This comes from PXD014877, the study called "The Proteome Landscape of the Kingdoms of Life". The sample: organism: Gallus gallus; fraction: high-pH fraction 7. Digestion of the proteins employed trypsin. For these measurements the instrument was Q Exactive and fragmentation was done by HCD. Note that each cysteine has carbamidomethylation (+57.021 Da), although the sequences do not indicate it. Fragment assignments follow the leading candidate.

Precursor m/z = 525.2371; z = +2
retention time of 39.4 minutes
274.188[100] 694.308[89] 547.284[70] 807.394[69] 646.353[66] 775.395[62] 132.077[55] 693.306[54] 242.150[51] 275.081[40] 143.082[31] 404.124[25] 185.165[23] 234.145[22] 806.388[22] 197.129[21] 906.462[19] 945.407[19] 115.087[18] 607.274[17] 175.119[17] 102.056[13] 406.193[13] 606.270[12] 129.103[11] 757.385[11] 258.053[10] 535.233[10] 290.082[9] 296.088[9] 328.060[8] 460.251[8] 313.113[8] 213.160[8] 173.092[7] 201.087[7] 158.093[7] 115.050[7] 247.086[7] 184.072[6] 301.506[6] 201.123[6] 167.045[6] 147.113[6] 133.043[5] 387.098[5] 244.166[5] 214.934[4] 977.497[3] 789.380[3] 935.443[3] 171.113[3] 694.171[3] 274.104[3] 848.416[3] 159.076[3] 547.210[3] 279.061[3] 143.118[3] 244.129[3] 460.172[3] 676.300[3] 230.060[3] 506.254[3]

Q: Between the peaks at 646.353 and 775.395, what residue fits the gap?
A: The peaks are 129.042 apart, matching glutamate (E) with residue mass 129.043.

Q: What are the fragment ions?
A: 175.119 is y1 +R; 274.188 is y2 +V; 460.251 is y4 +AD; 547.284 is y5 +S; 646.353 is y6 +V; 775.395 is y7 +E; 275.081 is b2 +NC; 404.124 is b3 +E; 158.093 is y1-17; 757.385 is y7-18; 258.053 is b2-17; 387.098 is b3-17; 247.086 is a2; 274.104 is internal SAD; 102.056 is Imm-E; 133.043 is Imm-C(cam)

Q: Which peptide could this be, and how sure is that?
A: NCEVSADVR [0.99]
Likely interfering peptide: AAVISAEGDSK (2+), giving 143.082 is b2; 147.113 is y1; 234.145 is y2; 242.150 is b3; 406.193 is y4; 535.233 is y5; 606.270 is y6; 693.306 is y7; 806.388 is y8